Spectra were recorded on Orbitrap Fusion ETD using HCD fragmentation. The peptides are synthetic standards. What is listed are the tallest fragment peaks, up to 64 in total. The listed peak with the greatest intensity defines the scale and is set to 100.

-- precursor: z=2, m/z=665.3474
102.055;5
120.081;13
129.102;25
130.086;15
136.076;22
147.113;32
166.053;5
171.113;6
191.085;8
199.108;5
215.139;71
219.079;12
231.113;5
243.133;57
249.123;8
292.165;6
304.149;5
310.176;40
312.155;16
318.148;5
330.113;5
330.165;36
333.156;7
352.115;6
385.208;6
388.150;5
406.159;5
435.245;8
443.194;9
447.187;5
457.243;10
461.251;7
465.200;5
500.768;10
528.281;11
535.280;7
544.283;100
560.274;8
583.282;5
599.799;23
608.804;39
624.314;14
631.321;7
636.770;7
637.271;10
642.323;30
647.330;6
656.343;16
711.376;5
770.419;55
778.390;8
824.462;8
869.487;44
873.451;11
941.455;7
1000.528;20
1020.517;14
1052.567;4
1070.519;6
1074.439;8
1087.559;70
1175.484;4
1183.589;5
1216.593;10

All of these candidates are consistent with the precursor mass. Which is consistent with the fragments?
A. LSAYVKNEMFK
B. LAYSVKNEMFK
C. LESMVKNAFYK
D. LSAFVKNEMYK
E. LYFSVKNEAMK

C
b and y ions matched in the spectrum: 4 for A, 4 for B, 20 for C, 6 for D and 5 for E.

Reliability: 99%
Peaks accounted for: E immonium (102.055) | F immonium (120.081) | y(1)-18 (129.102) | y(1)-17 (130.086) | Y immonium (136.076) | y(1) (147.113) | SM-28 internal (191.085) | a(2) (215.139) | SM internal (219.079) | MV internal (231.113) | b(2) (243.133) | y(2)-18 (292.165) | y(2) (310.176) | b(3)-18 (312.155) | SMV internal (318.148) | b(3) (330.165) | NAF internal (333.156) | y(7)(2+) (435.245) | b(4)-18 (443.194) | ESMV internal (447.187) | y(3) (457.243) | KNAF internal (461.251) | y(8)(2+) (500.768) | y(4) (528.281) | y(9)-18(2+) (535.280) | y(9)(2+) (544.283) | b(5) (560.274) | y(10)-18(2+) (599.799) | y(10)(2+) (608.804) | y(5) (642.323) | prec-18(2+) (656.343) | y(6) (770.419) | y(7) (869.487) | b(8) (873.451) | y(8) (1000.528) | b(9) (1020.517) | y(9) (1087.559) | b(10) (1183.589) | y(10) (1216.593)